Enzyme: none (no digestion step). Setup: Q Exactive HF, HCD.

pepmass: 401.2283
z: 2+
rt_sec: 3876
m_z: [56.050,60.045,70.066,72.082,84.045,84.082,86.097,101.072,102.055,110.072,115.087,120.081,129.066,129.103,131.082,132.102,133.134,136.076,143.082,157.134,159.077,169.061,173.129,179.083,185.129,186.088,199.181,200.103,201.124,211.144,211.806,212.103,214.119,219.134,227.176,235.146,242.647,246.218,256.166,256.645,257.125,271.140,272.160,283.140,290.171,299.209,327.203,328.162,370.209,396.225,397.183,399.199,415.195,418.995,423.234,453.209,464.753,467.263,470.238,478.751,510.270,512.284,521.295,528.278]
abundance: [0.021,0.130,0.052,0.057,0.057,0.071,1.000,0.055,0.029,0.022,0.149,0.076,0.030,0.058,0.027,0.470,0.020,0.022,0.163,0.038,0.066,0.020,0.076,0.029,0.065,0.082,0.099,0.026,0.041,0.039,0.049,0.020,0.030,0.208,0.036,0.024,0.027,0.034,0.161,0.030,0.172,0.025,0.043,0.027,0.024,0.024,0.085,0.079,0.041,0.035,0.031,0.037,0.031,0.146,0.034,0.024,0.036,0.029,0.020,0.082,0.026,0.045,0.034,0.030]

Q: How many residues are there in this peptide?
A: Its length is 9 residues.

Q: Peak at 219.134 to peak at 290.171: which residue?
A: For a gap of 71.037, the match is alanine (A), with residue mass 71.037.

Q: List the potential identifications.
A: {"AAIAGQASL": "probable"}

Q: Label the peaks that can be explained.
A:
86.097: L/I immonium
132.102: y1
219.134: y2
257.125: int. AGQ
143.082: b2
256.166: b3
115.087: a2
60.045: S immonium
327.203: b4
186.088: int. GQ
328.162: int. AGQA
159.077: int. AS
185.129: int. AI
84.045: Q-NH3 immonium
101.072: Q immonium
512.284: b6
272.160: y3-H2O
370.209: int. IAGQ
201.124: y2-H2O
157.134: int. AI-CO
129.066: int. AG
528.278: y6-H2O
131.082: int. AS-CO
200.103: int. QA
299.209: a4
290.171: y3

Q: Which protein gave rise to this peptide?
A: POZ-, AT hook-, and zinc finger-containing protein 1 (PATZ1, Q9HBE1), residues 218 to 226.

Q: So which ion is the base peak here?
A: m/z 86.097, ion L/I immonium, the immonium ion of leucine or isoleucine.